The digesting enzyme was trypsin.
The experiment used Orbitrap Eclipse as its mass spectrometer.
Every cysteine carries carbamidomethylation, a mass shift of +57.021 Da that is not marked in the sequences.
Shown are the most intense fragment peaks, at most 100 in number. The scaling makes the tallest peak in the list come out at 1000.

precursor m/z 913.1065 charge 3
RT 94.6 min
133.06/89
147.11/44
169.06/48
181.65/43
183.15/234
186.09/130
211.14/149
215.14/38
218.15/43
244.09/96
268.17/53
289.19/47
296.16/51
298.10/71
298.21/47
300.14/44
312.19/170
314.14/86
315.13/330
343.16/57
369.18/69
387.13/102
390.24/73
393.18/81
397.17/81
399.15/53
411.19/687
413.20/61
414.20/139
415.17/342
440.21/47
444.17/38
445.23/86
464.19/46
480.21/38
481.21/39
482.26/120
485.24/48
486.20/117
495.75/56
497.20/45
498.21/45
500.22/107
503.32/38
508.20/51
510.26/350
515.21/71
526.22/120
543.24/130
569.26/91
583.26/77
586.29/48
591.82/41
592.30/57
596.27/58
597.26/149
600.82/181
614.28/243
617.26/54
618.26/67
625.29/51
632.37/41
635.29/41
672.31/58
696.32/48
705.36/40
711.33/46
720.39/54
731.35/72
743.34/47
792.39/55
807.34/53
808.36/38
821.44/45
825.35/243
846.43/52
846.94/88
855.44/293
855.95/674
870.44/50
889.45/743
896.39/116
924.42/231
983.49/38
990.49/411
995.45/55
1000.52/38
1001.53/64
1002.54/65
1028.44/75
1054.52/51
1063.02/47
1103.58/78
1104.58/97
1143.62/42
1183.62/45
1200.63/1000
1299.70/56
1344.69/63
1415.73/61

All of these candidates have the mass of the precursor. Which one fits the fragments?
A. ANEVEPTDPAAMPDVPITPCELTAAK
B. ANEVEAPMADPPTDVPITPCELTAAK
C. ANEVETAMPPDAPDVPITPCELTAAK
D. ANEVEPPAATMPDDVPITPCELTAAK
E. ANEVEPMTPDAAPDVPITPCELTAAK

B. The matched b and y ions number 19 for A, 23 for B, 19 for C, 19 for D and 19 for E.

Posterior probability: 0.99
Ions assigned:
1200.63,y11
889.45,y8
411.19,DPPT internal
990.49,y9
510.26,PPTDV internal
415.17,PMAD internal
315.13,b3
855.44,y16 2+
825.35,b8-NH3
614.28,b6
183.15,PI-CO internal
600.82,y11 2+
312.19,PIT internal
211.14,PI internal
597.26,b6-NH3
414.20,b4
543.24,b5
186.09,b2
526.22,b5-NH3
896.39,b9-NH3
500.22,PCEL internal
387.13,PCE internal
1104.58,y10 M+1
244.09,NE internal
846.94,y16-H2O 2+ M+1
445.23,y8 2+
314.14,PTD internal
397.17,b4-NH3
1103.58,y10
1028.44,b10
390.24,y4
298.10,b3-NH3
413.20,PTDV internal
672.31,PCELTA internal
596.27,b6-H2O
592.30,y11-NH3 2+
343.16,NEV internal
1299.70,y12
495.75,y9 2+
792.39,y7
846.43,y16-H2O 2+
296.16,PPT internal
169.06,b2-NH3
289.19,y3
711.33,b7
300.14,APM internal
147.11,y1
218.15,y2
632.37,y6
591.82,y11-H2O 2+
215.14,IT internal
503.32,y5